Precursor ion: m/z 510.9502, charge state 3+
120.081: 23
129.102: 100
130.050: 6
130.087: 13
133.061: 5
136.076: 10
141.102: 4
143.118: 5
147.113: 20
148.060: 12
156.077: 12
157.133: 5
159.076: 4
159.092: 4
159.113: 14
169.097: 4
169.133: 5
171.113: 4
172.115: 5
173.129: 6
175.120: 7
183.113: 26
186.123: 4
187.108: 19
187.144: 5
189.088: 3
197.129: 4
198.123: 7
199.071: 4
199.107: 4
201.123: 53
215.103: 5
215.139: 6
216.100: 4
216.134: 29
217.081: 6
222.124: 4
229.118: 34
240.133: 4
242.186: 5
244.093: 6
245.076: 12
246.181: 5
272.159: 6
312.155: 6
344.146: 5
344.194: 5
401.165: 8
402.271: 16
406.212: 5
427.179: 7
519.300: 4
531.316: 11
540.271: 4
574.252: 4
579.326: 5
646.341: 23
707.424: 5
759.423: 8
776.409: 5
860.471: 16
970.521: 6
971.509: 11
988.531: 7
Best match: LDVSKQTIDEVGVK 0.99
Modifications: none | Formula: C66H115N17O24 | Error: -0.9 ppm | Bond coverage: 9 of 13 | Termini: one end was not made by the enzyme | Residues whose order the peaks leave open: L1-D2, V3-K5, V11-G12
Peak annotations: 147.113 [y1], 246.181 [y2], 402.271 [y4], 531.316 [y5], 646.341 [y6], 759.423 [y7], 860.471 [y8], 988.531 [y9], 229.118 [b2], 272.159 [b5^2], 129.102 [y1-H2O], 130.087 [y1-NH3], 970.521 [y9-H2O], 971.509 [y9-NH3], 201.123 [a2], 344.146 [int DEV], 344.194 [int SKQ], 401.165 [int DEVG]

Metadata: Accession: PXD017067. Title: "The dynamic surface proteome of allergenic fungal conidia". Live conidia washed in ammonium bicarbonate, shaved with trypsin for 5 min, filtered and dried; secreted proteins purified by C4 SPE and digested. Nano-RSLC C18 reversed-phase, Q Exactive Plus/HF, positive mode, Top10 DDA with HCD. Cleavage enzyme: trypsin.